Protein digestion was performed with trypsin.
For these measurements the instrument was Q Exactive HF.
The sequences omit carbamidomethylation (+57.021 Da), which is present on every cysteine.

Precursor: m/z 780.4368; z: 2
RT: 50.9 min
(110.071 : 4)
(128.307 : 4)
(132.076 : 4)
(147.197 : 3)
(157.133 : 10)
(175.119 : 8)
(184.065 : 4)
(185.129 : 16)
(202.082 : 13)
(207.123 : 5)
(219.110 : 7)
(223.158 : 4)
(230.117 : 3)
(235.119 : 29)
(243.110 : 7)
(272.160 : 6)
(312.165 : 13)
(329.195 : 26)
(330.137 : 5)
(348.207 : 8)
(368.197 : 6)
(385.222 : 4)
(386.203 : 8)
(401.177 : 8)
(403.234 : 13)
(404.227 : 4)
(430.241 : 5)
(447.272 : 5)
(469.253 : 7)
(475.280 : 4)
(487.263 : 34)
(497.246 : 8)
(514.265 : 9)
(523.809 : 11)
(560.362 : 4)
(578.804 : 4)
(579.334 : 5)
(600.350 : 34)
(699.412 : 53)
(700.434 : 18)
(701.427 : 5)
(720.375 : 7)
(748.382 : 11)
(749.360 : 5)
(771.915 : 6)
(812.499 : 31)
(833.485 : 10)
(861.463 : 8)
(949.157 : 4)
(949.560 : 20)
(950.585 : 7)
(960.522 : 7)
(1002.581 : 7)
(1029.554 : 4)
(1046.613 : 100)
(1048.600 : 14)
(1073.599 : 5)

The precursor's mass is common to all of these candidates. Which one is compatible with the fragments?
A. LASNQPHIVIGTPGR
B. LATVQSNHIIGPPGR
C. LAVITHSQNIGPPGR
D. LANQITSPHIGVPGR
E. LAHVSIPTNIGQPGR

Answer: A
In terms of matched b and y ions, the counts are 19 for A, 4 for B, 3 for C, 3 for D and 6 for E.

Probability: 0.99
Interpreted peaks: 1046.613: y10, 699.412: y7, 600.350: y6, 487.263: y5, 812.499: y8, 235.119: int PH, 329.195: y3, 949.560: y9, 185.129: b2, 202.082: int SN, 312.165: y3-NH3, 523.809: y10^2+, 748.382: b7, 157.133: a2, 514.265: b5, 386.203: b4, 175.119: y1, 401.177: int ASNQ, 861.463: b8, 243.110: int NQ, 720.375: a7, 960.522: b9, 469.253: y5-H2O, 771.915: precursor-NH3^2+, 368.197: b4-H2O, 272.160: b3, 1073.599: b10, 430.241: y4, 447.272: int PHIV, 207.123: int PH-CO, 110.071: imm H, 475.280: y9^2+